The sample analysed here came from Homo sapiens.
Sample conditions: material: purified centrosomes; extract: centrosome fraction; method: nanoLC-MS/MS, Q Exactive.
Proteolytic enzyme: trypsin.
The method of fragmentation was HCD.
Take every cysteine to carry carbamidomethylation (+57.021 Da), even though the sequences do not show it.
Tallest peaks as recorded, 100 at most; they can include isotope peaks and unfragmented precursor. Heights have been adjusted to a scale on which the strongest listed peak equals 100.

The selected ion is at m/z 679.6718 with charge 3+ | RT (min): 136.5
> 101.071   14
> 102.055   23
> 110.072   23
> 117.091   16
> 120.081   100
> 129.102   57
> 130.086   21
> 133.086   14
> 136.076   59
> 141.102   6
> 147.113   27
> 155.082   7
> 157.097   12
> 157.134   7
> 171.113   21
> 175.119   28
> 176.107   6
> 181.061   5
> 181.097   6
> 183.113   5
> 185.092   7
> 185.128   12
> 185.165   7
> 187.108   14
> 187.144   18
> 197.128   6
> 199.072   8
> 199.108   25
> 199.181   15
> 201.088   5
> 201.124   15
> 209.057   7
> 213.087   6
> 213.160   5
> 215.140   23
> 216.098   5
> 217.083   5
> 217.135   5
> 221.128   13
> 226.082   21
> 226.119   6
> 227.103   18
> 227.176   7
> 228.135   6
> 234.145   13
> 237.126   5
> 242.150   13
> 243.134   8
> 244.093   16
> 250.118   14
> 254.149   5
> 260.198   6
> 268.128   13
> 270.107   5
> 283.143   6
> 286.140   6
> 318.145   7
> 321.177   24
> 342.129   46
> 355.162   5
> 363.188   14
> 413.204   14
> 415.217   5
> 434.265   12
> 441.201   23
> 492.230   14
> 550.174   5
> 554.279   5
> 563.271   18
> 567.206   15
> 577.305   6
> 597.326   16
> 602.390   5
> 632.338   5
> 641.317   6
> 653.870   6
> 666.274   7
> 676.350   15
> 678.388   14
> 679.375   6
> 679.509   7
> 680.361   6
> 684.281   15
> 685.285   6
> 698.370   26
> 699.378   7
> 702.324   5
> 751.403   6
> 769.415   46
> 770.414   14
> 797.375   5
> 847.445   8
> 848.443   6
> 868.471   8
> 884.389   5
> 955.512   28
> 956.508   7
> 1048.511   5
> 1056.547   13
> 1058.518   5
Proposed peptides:
* ENPEDVLSPTSVATYLSSK [99%]
Chemical formula: C88H141N21O34; Precursor error: -0.7 ppm; Matched intensity: 46%; Taxon: Homo sapiens; Precursor neutral mass: 2035.994 Da
Peak annotations: {"102.055": "a1", "129.102": "y1-H2O", "130.086": "y1-NH3", "136.076": "imm(Y)", "147.113": "y1", "216.098": "a2", "226.082": "b2-H2O", "234.145": "y2", "244.093": "b2", "268.128": "internal-SPT-H2O", "286.140": "internal-SPT", "321.177": "y3", "342.129": "internal-PED", "415.217": "internal-DVLS", "434.265": "y4", "441.201": "internal-PEDV", "554.279": "internal-PEDVL", "567.206": "b5-H2O", "577.305": "y11²⁺", "597.326": "y5", "641.317": "internal-PEDVLS", "666.274": "b6-H2O", "684.281": "b6", "685.285": "b6+i", "698.370": "y6", "699.378": "y6+i", "751.403": "y7-H2O", "769.415": "y7", "770.414": "y7+i", "797.375": "b7", "868.471": "y8", "884.389": "b8", "955.512": "y9", "956.508": "y9+i", "1056.547": "y10"}